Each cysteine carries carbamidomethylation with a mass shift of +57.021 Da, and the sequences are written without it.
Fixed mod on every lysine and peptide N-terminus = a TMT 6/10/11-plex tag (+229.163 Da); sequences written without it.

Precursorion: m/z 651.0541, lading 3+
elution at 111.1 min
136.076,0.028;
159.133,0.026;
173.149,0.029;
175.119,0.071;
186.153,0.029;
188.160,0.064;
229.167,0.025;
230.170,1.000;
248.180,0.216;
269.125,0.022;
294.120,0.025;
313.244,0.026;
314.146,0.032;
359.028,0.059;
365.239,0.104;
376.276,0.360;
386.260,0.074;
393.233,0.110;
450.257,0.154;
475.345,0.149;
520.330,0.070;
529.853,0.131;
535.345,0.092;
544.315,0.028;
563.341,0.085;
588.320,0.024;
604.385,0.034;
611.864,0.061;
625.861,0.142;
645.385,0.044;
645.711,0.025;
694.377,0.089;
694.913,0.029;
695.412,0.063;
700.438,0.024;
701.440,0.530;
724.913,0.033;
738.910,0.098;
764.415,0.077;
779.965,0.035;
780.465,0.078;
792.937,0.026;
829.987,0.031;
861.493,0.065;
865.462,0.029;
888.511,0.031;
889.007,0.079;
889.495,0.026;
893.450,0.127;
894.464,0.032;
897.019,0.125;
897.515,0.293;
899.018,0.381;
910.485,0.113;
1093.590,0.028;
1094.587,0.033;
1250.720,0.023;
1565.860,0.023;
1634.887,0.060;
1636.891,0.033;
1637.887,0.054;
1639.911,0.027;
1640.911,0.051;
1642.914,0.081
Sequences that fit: {"YGISNEKPEVK": 0.99}
Precursor mass error: +0.5 ppm | Explained intensity: 55% | Cleavages seen: 9 of 10 | Taxon: Homo sapiens | Measured neutral mass: 1950.140 Da
Identified fragments:
136.076,0.028 "imm(Y)";
159.133,0.026 "none";
173.149,0.029 "none";
175.119,0.071 "none";
186.153,0.029 "none";
188.160,0.064 "none";
229.167,0.025 "none";
230.170,1.000 "whole tag";
248.180,0.216 "none";
269.125,0.022 "none";
294.120,0.025 "none";
313.244,0.026 "none";
314.146,0.032 "none";
359.028,0.059 "none";
365.239,0.104 "a1";
376.276,0.360 "y1";
386.260,0.074 "none";
393.233,0.110 "b1";
450.257,0.154 "b2";
475.345,0.149 "y2";
520.330,0.070 "none";
529.853,0.131 "y5++";
535.345,0.092 "a3";
544.315,0.028 "none";
563.341,0.085 "b3";
588.320,0.024 "none";
604.385,0.034 "y3";
611.864,0.061 "none";
625.861,0.142 "b7++";
645.385,0.044 "precursor-NH3+++";
645.711,0.025 "none";
694.377,0.089 "none";
694.913,0.029 "y8++";
695.412,0.063 "none";
700.438,0.024 "none";
701.440,0.530 "y4";
724.913,0.033 "none";
738.910,0.098 "b9++";
764.415,0.077 "b5";
779.965,0.035 "y10++";
780.465,0.078 "none";
792.937,0.026 "none";
829.987,0.031 "none";
861.493,0.065 "none";
865.462,0.029 "a6";
888.511,0.031 "none";
889.007,0.079 "none";
889.495,0.026 "none";
893.450,0.127 "b6";
894.464,0.032 "none";
897.019,0.125 "none";
897.515,0.293 "none";
899.018,0.381 "none";
910.485,0.113 "none";
1093.590,0.028 "none";
1094.587,0.033 "none";
1250.720,0.023 "b7";
1565.860,0.023 "none";
1634.887,0.060 "none";
1636.891,0.033 "none";
1637.887,0.054 "none";
1639.911,0.027 "none";
1640.911,0.051 "none";
1642.914,0.081 "none"

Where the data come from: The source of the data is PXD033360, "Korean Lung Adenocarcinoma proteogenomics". The material is from Homo sapiens. The sample: material: lung tissue; clinical group: never-smoker lung adenocarcinoma without EGFR or ALK alteration; extract: tryptic peptides, high-pH reversed-phase fraction, global proteome; fraction: 2. Digestion of the proteins employed trypsin. MS instrument: Q Exactive | fragmentation: HCD.